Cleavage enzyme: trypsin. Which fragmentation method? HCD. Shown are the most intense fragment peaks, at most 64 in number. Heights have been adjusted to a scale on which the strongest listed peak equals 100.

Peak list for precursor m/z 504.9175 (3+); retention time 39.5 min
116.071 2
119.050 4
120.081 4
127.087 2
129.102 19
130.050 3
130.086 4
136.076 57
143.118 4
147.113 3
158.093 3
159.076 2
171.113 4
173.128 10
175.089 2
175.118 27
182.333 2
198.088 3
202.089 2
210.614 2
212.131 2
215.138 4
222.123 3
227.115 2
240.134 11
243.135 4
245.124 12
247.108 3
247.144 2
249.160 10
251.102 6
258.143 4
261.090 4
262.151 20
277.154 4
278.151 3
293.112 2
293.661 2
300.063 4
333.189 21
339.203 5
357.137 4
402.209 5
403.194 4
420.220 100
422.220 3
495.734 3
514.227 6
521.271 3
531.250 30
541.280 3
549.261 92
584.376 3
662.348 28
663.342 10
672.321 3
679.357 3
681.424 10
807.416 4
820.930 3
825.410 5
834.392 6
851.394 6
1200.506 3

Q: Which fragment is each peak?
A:
* 136.08 = immonium Y
* 143.12 = int VA-CO
* 158.09 = y1-NH3
* 159.08 = int SA
* 171.11 = int VA
* 175.12 = y1
* 210.61 = y4++
* 215.14 = int LQ[Deamidated]-CO
* 240.13 = b2-H2O
* 243.14 = int LQ[Deamidated]
* 245.12 = y2-NH3
* 249.16 = int YL-CO
* 258.14 = b2
* 261.09 = int ME
* 262.15 = y2
* 277.15 = int YL
* 293.11 = int EY
* 333.19 = y3
* 339.20 = b3-H2O
* 402.21 = y4-H2O
* 403.19 = y4-NH3
* 420.22 = y4
* 531.25 = y5-H2O
* 541.28 = b5-H2O
* 549.26 = y5
* 662.35 = y6
* 825.41 = y7
* 851.39 = b7

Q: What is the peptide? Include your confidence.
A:
* EKVAMEYLQ[Deamidated]SASR: 99%

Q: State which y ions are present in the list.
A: y1, y2, y3, y4, y5, y6 and y7.

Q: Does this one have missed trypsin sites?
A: The chain stayed uncut after K2, which makes 1.